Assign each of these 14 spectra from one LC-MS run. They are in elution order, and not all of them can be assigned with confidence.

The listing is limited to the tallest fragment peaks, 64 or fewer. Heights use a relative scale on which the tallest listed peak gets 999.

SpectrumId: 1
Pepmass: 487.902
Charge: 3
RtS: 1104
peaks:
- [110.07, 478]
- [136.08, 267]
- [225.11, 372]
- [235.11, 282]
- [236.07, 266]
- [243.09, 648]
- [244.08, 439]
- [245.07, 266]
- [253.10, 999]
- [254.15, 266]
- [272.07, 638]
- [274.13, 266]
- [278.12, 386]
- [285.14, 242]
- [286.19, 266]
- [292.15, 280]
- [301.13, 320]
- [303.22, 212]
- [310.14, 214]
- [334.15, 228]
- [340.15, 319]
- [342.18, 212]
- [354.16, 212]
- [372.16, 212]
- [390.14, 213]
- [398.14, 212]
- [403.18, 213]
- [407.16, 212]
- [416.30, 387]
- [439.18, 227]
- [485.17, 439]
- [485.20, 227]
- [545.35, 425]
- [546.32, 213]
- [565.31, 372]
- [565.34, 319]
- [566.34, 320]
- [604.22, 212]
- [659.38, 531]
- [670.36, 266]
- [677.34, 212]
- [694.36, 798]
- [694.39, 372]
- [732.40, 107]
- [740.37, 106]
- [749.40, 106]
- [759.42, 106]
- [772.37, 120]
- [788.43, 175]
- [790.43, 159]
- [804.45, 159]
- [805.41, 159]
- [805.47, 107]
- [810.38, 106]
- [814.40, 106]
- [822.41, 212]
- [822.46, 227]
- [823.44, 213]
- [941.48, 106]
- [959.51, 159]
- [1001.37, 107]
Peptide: QC[Carbamidomethyl]VDHYNEIKR (confidence 0.99)
Mods: carbamidomethylation on C2
Explained intensity: 23%
Matched peaks: 110.07 -> imm H, 272.07 -> b2-NH3, 286.19 -> y2-NH3, 303.22 -> y2, 407.16 -> int YNE, 416.30 -> y3, 545.35 -> y4, 659.38 -> y5, 804.45 -> y6-H2O, 805.41 -> y6-NH3, 822.46 -> y6, 941.48 -> y7-H2O, 959.51 -> y7

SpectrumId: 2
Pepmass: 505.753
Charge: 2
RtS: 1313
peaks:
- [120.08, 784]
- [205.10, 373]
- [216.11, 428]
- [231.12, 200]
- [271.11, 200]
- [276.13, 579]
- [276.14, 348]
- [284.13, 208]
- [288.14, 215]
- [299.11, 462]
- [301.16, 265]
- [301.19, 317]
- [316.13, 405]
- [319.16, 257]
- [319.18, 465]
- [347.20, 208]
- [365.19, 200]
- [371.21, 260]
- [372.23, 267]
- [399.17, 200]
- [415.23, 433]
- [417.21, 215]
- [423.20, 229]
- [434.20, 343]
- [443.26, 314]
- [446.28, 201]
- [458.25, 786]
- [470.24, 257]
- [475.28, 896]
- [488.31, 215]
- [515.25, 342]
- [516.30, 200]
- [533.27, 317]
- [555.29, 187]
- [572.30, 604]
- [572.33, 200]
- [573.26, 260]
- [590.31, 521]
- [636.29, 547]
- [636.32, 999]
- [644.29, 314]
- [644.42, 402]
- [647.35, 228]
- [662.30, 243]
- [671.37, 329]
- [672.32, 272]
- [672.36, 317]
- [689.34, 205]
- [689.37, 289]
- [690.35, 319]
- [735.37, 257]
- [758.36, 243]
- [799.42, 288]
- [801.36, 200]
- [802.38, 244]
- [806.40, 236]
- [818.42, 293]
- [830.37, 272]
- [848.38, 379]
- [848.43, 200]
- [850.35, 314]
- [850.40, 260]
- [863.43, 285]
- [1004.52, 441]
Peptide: FGAVEAAM[Oxidation]AK (confidence 0.90)
Mods: oxidation on M8
Explained intensity: 18%
Matched peaks: 205.10 -> b2, 276.13 -> b3, 301.19 -> y3-CH4SO, 365.19 -> y3, 372.23 -> y4-CH4SO, 423.20 -> y9-H2O^2+, 443.26 -> y5-CH4SO, 636.29 -> y6, 671.37 -> y7-CH4SO, 735.37 -> y7, 806.40 -> y8, 863.43 -> y9

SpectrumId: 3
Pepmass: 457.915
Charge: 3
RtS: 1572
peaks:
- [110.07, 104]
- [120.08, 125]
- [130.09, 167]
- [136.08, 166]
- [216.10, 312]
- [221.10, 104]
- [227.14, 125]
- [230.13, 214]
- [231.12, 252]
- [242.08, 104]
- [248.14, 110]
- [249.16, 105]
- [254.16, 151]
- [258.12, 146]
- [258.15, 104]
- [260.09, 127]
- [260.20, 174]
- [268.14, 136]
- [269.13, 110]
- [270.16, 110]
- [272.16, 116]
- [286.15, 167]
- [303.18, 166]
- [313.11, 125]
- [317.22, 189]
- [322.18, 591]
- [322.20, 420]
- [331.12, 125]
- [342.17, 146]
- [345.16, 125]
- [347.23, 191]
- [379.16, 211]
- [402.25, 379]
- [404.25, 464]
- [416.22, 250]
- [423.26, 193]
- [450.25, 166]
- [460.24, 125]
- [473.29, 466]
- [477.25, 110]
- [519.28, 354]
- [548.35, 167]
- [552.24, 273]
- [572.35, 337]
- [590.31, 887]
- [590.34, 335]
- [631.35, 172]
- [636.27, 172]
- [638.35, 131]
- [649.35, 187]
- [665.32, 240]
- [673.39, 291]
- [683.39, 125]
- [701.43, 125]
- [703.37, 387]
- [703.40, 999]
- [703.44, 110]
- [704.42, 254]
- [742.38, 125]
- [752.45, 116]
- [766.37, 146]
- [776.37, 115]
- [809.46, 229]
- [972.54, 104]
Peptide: KEEKQQQANLR (confidence 0.20) / LYVVGGYFGIQR (confidence 0.15) / other (confidence 0.65)
Matched peaks, assuming the first: 258.15 -> b2, 322.18 -> b5^2+, 402.25 -> y3, 473.29 -> y4, 590.31 -> b10-H2O^2+

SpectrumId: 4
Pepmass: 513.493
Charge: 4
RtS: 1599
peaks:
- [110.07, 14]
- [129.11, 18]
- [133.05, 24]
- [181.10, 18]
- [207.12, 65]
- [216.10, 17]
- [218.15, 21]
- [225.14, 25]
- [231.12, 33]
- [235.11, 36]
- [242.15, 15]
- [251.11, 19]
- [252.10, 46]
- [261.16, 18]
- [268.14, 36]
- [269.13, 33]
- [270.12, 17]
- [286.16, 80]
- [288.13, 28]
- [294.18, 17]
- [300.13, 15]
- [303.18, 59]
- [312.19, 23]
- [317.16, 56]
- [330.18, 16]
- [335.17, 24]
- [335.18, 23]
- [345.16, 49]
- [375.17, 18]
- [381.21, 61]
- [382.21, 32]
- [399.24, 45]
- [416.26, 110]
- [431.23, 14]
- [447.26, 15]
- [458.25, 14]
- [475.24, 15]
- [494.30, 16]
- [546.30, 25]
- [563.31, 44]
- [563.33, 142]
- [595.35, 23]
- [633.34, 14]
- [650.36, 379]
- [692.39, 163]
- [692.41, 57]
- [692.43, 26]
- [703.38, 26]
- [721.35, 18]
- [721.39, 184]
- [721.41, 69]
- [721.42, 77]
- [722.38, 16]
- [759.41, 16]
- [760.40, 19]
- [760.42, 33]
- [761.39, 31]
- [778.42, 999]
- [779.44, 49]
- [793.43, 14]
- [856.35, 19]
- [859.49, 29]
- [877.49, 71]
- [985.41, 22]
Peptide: KHNNC[Carbamidomethyl]MAEC[Carbamidomethyl]LTPTIYAK (confidence 0.90)
Mods: carbamidomethylation on C5 and carbamidomethylation on C9
Explained intensity: 9%
Matched peaks: 110.07 -> imm H, 218.15 -> y2, 381.21 -> y3, 494.30 -> y4, 595.35 -> y5, 692.39 -> y6, 856.35 -> b7, 985.41 -> b8

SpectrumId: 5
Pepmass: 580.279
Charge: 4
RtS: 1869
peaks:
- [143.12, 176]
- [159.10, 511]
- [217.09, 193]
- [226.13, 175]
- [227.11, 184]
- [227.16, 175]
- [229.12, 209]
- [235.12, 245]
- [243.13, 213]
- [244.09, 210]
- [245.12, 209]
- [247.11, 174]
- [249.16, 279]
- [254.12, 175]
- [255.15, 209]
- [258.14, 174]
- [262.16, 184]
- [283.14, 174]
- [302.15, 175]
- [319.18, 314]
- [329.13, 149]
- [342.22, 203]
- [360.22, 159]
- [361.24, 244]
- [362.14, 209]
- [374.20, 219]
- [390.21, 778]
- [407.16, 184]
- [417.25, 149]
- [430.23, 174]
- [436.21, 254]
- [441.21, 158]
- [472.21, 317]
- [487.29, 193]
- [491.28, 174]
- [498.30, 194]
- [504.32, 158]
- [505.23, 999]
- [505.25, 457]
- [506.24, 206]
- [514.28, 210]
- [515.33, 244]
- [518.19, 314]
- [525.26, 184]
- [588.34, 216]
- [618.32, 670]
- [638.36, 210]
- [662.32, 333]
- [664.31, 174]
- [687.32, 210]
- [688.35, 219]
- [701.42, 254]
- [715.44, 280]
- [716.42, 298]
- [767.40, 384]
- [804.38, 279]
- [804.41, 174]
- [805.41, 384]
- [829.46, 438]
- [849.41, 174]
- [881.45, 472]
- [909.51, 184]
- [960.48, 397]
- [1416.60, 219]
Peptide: VASEQSSHATC[Carbamidomethyl]TVGVWIDAGSR (confidence 0.90)
Mods: carbamidomethylation on C11
Explained intensity: 22%
Matched peaks: 143.12 -> a2, 245.12 -> y2-NH3, 258.14 -> b3, 302.15 -> y3-NH3, 390.21 -> y4, 505.23 -> y5, 618.32 -> y6, 804.41 -> y7, 960.48 -> y9

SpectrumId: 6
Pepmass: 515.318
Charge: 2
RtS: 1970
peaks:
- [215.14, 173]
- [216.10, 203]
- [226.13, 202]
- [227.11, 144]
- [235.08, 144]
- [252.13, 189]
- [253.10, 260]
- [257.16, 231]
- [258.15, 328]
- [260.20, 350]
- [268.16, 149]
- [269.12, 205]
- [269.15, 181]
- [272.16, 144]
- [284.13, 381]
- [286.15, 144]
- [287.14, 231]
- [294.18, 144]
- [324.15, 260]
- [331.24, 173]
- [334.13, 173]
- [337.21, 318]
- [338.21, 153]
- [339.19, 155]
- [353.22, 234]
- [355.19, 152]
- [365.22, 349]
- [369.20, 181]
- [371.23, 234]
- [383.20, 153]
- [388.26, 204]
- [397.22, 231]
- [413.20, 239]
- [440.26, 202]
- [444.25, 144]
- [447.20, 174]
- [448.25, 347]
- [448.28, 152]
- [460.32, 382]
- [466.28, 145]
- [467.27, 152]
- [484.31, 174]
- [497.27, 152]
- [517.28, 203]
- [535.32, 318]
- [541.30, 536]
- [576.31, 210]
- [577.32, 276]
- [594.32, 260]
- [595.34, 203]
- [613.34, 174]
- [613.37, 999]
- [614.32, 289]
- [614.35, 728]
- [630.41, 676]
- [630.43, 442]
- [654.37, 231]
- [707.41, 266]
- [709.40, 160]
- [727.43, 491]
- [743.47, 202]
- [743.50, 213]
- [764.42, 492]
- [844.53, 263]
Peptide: no peptide assigned

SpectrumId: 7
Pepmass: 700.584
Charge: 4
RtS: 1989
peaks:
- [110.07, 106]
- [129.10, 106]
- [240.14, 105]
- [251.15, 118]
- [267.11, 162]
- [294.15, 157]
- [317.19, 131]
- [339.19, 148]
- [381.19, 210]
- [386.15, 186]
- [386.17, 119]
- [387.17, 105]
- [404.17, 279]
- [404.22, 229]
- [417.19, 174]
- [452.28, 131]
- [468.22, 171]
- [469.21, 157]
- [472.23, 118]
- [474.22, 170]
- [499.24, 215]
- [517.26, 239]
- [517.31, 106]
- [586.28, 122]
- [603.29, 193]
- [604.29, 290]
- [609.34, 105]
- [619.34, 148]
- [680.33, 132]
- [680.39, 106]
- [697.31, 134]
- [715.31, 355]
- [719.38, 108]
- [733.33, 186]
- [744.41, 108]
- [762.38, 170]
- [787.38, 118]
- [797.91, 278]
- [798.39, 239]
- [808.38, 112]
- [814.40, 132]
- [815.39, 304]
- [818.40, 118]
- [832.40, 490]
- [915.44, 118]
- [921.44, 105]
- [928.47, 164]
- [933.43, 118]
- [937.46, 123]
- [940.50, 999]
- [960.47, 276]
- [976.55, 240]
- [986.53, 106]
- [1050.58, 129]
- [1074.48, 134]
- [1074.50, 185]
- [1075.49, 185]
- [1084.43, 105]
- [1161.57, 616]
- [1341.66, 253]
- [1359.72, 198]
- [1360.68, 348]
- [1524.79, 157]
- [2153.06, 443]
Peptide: EHHLSEVQNMASEEKLEQVLSSM[Oxidation]K (confidence 0.99)
Mods: oxidation on M23
Explained intensity: 37%
Matched peaks: 110.07 -> imm H, 267.11 -> b2, 294.15 -> y2, 386.15 -> b3-H2O, 404.17 -> b3, 404.22 -> y4-CH4SO, 468.22 -> y4, 474.22 -> int SEEK, 499.24 -> b4-H2O, 517.26 -> b4, 586.28 -> b5-H2O, 604.29 -> b5, 715.31 -> b6-H2O, 733.33 -> b6, 762.38 -> y13^2+, 797.91 -> y14^2+, 814.40 -> b7-H2O, 832.40 -> b7, 937.46 -> y8, 960.47 -> b8, 1074.50 -> b9, 1075.49 -> b9 isotope

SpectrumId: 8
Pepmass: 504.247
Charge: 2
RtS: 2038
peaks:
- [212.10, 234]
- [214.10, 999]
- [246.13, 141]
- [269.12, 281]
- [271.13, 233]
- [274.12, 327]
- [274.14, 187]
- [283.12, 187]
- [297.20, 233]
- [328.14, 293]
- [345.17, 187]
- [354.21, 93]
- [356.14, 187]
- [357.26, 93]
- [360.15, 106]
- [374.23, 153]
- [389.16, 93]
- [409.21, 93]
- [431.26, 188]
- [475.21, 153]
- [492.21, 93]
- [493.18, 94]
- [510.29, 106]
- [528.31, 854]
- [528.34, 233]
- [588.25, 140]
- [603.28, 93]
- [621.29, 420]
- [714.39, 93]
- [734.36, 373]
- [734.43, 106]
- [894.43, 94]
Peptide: LC[Carbamidomethyl]LPDFDK (confidence 0.65) / other (confidence 0.35)
Matched peaks: 246.13 -> a2, 274.12 -> b2, 409.21 -> y3, 603.28 -> y5-H2O, 621.29 -> y5, 734.36 -> y6

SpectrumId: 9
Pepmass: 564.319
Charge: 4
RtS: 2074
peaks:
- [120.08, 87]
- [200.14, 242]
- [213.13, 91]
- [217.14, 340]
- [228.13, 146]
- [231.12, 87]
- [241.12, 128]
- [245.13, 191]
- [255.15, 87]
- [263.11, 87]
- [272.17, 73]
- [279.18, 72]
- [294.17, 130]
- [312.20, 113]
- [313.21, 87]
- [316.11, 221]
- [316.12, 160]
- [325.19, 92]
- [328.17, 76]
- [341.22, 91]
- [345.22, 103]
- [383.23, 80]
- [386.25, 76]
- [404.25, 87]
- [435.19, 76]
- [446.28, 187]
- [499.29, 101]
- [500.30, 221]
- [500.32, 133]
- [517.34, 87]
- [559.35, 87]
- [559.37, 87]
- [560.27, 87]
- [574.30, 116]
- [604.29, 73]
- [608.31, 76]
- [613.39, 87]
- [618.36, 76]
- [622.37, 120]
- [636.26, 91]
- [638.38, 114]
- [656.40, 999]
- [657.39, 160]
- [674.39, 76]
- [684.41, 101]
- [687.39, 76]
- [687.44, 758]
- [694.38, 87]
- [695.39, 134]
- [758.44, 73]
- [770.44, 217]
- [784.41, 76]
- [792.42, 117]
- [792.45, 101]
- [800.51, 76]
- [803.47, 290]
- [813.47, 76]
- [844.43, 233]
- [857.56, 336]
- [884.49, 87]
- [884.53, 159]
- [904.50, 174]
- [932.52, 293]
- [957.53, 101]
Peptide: no reliable match

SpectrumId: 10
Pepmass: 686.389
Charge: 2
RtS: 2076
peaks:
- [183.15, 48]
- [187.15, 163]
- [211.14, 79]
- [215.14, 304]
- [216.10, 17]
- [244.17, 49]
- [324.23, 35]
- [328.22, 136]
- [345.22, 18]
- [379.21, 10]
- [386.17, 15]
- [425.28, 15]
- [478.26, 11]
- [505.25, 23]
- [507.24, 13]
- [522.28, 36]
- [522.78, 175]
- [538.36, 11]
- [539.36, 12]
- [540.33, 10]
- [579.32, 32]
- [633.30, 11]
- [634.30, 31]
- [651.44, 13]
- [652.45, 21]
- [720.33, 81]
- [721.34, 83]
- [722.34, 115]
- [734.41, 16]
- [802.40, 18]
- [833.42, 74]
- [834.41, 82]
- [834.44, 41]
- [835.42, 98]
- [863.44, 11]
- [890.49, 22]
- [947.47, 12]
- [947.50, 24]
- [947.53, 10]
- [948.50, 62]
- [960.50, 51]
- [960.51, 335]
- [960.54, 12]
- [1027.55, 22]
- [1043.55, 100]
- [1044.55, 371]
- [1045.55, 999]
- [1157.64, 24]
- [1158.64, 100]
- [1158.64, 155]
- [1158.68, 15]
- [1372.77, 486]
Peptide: TIIPLISQC[Carbamidomethyl]TPK via the M+1 peak (confidence 0.90)
Mods: carbamidomethylation on C9
Explained intensity: 37%
Matched peaks: 187.15 -> a2, 215.14 -> b2, 244.17 -> y2, 324.23 -> int IIP, 328.22 -> b3, 345.22 -> y3, 425.28 -> b4, 505.25 -> y4, 522.28 -> y9^2+, 522.78 -> y9^2+ isotope, 538.36 -> b5, 539.36 -> b5 isotope, 633.30 -> y5, 634.30 -> y5 isotope, 651.44 -> b6, 652.45 -> b6 isotope, 720.33 -> y6, 721.34 -> y6 isotope, 833.42 -> y7, 1043.55 -> y9, 1044.55 -> y9 isotope

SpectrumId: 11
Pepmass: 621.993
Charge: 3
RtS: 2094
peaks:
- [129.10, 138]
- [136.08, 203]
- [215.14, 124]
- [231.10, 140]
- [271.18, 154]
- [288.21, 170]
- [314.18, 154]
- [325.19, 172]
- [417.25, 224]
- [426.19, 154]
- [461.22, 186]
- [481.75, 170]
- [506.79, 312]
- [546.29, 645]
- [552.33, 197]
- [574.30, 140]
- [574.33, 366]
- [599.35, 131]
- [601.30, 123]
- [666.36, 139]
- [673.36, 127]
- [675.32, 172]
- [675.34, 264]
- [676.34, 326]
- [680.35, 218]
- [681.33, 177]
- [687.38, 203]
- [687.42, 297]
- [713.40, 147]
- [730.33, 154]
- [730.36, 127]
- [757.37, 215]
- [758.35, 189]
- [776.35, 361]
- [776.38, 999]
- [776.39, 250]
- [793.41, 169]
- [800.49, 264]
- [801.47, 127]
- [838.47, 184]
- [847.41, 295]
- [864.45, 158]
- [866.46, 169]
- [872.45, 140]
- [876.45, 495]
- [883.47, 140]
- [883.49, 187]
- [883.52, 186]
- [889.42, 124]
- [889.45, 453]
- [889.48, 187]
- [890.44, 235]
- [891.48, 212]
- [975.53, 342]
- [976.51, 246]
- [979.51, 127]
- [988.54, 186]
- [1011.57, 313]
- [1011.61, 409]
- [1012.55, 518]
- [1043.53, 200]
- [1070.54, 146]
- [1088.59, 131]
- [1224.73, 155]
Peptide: LKDLGADYVLTEEELR (confidence 0.90)
Mods: none
Explained intensity: 30%
Matched peaks: 136.08 -> imm Y, 271.18 -> y2-NH3, 288.21 -> y2, 417.25 -> y3, 546.29 -> y4, 675.34 -> y5, 776.38 -> y6, 872.45 -> y7-NH3, 876.45 -> b8, 889.45 -> y7, 975.53 -> b9, 988.54 -> y8, 1088.59 -> b10

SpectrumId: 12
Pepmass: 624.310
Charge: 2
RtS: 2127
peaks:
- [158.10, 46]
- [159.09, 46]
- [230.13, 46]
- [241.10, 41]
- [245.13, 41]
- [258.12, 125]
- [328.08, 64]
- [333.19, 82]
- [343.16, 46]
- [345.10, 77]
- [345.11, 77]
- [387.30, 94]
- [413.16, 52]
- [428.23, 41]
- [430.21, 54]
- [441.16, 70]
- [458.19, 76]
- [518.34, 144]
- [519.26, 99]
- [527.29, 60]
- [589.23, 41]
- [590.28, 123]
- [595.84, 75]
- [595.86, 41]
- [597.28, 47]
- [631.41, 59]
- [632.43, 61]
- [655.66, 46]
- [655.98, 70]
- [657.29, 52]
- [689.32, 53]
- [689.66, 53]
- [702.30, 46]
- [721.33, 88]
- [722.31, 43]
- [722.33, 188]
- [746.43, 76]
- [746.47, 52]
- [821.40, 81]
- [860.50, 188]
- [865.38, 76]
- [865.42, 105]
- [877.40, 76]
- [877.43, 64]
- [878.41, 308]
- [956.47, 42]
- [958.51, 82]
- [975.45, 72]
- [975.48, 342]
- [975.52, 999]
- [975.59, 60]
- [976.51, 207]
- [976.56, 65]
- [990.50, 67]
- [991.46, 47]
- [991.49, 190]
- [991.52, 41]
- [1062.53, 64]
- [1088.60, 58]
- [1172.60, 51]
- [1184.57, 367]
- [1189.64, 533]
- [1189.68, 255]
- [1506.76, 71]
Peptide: WALGVMAADASR (confidence 0.90)
Mods: none
Explained intensity: 11%
Matched peaks: 159.09 -> imm W, 258.12 -> b2, 428.23 -> b4, 430.21 -> y4-H2O, 519.26 -> y5, 527.29 -> b5, 590.28 -> y6, 721.33 -> y7, 877.43 -> y9, 990.50 -> y10

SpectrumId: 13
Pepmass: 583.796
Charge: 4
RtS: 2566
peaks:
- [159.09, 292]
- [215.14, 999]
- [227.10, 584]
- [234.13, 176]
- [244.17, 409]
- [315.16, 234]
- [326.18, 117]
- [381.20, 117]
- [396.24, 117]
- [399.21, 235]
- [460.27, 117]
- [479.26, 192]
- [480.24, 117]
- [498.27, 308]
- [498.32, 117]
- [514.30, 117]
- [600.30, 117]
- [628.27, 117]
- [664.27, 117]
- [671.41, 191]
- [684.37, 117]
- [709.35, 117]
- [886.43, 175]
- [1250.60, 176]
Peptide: ELPEVTNSVLHEVNSWVSHR (confidence 0.60) / other (confidence 0.40)
Matched peaks: 159.09 -> imm W, 215.14 -> a2, 227.10 -> int PE, 381.20 -> y3-H2O, 399.21 -> y3, 498.27 -> y4, 684.37 -> y5, 1250.60 -> y10

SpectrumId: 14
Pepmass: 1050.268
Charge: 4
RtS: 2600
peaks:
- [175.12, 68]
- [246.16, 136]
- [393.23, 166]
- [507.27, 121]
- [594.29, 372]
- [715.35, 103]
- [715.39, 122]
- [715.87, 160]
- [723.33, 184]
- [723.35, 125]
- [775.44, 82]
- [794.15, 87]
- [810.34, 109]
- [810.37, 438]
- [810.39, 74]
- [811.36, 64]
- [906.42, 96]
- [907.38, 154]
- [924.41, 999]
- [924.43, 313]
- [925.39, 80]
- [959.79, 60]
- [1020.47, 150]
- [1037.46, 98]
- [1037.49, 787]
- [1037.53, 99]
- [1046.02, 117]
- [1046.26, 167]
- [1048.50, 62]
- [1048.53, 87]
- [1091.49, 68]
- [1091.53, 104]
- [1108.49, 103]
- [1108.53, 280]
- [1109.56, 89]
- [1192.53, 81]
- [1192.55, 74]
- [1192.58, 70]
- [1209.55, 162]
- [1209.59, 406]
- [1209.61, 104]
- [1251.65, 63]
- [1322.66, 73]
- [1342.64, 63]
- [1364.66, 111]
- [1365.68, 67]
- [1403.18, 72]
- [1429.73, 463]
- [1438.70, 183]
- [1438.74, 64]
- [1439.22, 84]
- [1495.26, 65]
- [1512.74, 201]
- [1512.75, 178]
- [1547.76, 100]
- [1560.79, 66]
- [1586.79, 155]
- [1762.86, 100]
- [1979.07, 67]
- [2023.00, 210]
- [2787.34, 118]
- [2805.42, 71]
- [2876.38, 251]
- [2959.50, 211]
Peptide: AALPSHVVTM[Oxidation]LDNFPTNLHPM[Oxidation]SQLSAAITALNSESNFAR (confidence 0.90)
Mods: oxidation on M10 and oxidation on M21
Explained intensity: 61%
Matched peaks: 175.12 -> y1, 246.16 -> y2, 393.23 -> y3, 507.27 -> y4, 594.29 -> y5, 723.35 -> y6, 775.44 -> b8, 810.37 -> y7, 906.42 -> y8-H2O, 907.38 -> y8-NH3, 924.41 -> y8, 1020.47 -> y9-NH3, 1037.49 -> y9, 1046.02 -> p-NH3^4+, 1091.53 -> y10-NH3, 1108.53 -> y10, 1192.55 -> y11-NH3, 1209.59 -> y11, 1251.65 -> b12, 1322.66 -> y12, 1365.68 -> b13, 1403.18 -> b26^2+, 1429.73 -> b27-H2O^2+, 1438.70 -> b27^2+, 1495.26 -> b28^2+, 1512.75 -> b14, 2787.34 -> b26-H2O, 2805.42 -> b26, 2876.38 -> b27

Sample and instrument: In terms of species, the sample is from Mus musculus. The study asks whether trimethylamine N-oxide (TMAO), elevated when brown adipose tissue fails in heart failure, impairs cardiac mitochondria. Cardiac mitochondrial fractions from wild-type mice infused with TMAO or PBS were separated by SDS-PAGE; each lane was cut into 7 gel sections and each section digested and injected in duplicate. Recorded for this sample: run type: fraction series; material: cardiac mitochondria; extract: SDS-PAGE in-gel tryptic digest. Enzymatic digestion was performed using trypsin. What were the spectra measured on? TripleTOF 5600.